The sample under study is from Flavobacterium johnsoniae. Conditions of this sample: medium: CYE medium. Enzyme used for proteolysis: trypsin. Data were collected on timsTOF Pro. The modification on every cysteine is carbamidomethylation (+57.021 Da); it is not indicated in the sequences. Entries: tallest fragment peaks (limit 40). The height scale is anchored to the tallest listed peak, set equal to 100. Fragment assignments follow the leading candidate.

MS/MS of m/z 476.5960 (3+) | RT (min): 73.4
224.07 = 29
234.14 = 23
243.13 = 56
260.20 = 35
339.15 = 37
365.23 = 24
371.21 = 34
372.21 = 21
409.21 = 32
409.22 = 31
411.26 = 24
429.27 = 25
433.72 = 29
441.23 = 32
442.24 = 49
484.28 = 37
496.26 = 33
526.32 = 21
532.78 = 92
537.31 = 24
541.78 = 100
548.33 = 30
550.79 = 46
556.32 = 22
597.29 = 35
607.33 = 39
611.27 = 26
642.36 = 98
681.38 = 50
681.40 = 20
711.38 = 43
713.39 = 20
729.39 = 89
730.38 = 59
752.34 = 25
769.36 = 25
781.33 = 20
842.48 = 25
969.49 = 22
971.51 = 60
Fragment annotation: 234.14 is y(2); 371.21 is y(3); 442.24 is y(4); 642.36 is y(6); 729.39 is y(7); 842.48 is y(8); 971.51 is y(9); 550.79 is y(10)++; 607.33 is y(11)++; 537.31 is y(5)-H2O; 711.38 is y(7)-H2O; 541.78 is y(10)-H2O++; 681.38 is b(6)-H2O; 409.22 is int(SLAH)
Sequences that fit:
  TLIEELSSLAHSK (confidence 0.99)
Modified residues: none | Share of listed intensity explained: 46% | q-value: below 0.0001 | Source protein: Predicted oxidoreductase (SAMN05444388_102144, A0A1M5ILV3) | Residues: 258-270 | Protein's organism: Flavobacterium johnsoniae